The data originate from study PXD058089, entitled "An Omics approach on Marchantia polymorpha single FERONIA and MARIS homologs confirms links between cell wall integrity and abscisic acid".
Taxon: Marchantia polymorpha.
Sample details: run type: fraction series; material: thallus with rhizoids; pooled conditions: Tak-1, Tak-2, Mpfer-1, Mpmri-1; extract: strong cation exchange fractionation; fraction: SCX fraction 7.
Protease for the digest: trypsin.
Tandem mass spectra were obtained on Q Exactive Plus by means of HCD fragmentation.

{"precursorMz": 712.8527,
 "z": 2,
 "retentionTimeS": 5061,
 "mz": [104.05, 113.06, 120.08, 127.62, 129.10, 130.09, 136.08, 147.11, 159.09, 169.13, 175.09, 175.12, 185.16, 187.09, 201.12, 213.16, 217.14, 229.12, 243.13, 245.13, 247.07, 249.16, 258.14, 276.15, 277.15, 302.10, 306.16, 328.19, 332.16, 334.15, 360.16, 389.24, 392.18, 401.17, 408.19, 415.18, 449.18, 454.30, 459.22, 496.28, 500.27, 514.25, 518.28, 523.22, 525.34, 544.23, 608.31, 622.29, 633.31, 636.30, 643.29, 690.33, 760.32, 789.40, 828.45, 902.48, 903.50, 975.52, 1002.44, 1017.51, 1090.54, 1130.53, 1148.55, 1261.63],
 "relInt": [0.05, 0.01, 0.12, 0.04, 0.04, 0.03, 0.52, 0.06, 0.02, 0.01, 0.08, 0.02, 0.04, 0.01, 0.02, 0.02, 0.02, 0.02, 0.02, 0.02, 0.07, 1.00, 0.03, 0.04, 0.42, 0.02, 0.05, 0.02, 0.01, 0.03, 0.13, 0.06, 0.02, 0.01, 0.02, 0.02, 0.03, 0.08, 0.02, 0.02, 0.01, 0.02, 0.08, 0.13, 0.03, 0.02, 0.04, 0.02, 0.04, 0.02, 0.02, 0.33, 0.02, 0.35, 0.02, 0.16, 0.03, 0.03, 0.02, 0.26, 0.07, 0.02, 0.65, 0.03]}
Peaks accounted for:
- y1 +K, 147.11
- y2 +E, 276.15
- y3 +L, 389.24
- y4 +E, 518.28
- y5 +D, 633.31
- y6 +G, 690.33
- y7 +V, 789.40
- y8 +I, 902.48
- y9 +D, 1017.51
- y10 +M, 1148.55
- y11 +I, 1261.63
- b2 +YI, 277.15
- b3 +M, 408.19
- b4 +D, 523.22
- b5 +I, 636.30
- y1-H2O, 129.10
- y1-NH3, 130.09
- y2-H2O, 258.14
- y4-H2O, 500.27
- y10-H2O, 1130.53
- a2, 249.16
- a5, 608.31
- internal-IV-CO, 185.16
- internal-DI-CO, 201.12
- internal-IV, 213.16
- internal-IM-CO, 217.14
- internal-DI, 229.12
- internal-EL, 243.13
- internal-IM, 245.13
- internal-MD, 247.07
- internal-GDE, 302.10
- internal-DIV, 328.19
- internal-IMD, 360.16
- internal-VGDE, 401.17
- internal-GDEL, 415.18
- internal-MDIV, 459.22
- imm M, 104.05
- imm Y, 136.08
Suggested sequence: YIMDIVGDELEK
Assignment confidence: 0.99
Modifications: none; Elemental formula: C63H101N13O22S; Calculated monoisotopic mass: 1423.6905 Da; Mass error: +0.3 ppm; Matched intensity: 85%; Bonds covered: 11 of 11; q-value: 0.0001; Observed mass: 1423.691 Da; Residues whose order the peaks leave open: none